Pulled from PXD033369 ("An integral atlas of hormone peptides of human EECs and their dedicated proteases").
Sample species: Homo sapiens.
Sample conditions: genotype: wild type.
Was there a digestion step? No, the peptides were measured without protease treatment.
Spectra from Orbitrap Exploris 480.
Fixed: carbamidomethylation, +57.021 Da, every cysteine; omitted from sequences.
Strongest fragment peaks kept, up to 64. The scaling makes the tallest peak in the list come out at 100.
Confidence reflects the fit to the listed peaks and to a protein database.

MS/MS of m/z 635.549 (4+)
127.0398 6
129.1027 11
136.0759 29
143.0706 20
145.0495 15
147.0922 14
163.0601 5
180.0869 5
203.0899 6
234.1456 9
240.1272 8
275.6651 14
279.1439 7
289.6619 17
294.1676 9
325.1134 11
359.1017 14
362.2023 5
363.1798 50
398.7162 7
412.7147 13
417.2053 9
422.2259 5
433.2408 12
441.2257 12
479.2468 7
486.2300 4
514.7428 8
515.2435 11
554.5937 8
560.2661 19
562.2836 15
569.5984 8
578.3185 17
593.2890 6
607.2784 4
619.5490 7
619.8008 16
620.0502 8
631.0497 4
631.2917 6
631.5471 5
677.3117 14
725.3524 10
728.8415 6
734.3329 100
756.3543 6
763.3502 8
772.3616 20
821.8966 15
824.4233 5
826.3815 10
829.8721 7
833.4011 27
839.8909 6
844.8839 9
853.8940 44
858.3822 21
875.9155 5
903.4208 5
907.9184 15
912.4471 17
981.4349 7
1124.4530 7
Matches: {"KAWLMNSIQSHCSDRFTPVDF": "very low"}
Neutral mass: 2538.167 Da
Marked peaks:
127.0398 6 ?
129.1027 11 ?
136.0759 29 ?
143.0706 20 ?
145.0495 15 ?
147.0922 14 ?
163.0601 5 ?
180.0869 5 ?
203.0899 6 ?
234.1456 9 ?
240.1272 8 ?
275.6651 14 ?
279.1439 7 ?
289.6619 17 ?
294.1676 9 ?
325.1134 11 ?
359.1017 14 ?
362.2023 5 ?
363.1798 50 ?
398.7162 7 ?
412.7147 13 ?
417.2053 9 ?
422.2259 5 ?
433.2408 12 ?
441.2257 12 y7++
479.2468 7 ?
486.2300 4 b12+++
514.7428 8 ?
515.2435 11 b13+++
554.5937 8 ?
560.2661 19 y5-H2O
562.2836 15 ?
569.5984 8 ?
578.3185 17 ?
593.2890 6 ?
607.2784 4 ?
619.5490 7 ?
619.8008 16 ?
620.0502 8 ?
631.0497 4 precursor-H2O++++
631.2917 6 precursor-NH3++++
631.5471 5 precursor-NH3++++ 13C
677.3117 14 ?
725.3524 10 y6
728.8415 6 b12++
734.3329 100 y12++
756.3543 6 ?
763.3502 8 b13-H2O++
772.3616 20 b13++
821.8966 15 ?
824.4233 5 ?
826.3815 10 ?
829.8721 7 b14++
833.4011 27 ?
839.8909 6 ?
844.8839 9 ?
853.8940 44 ?
858.3822 21 ?
875.9155 5 ?
903.4208 5 ?
907.9184 15 b15++
912.4471 17 ?
981.4349 7 ?
1124.4530 7 ?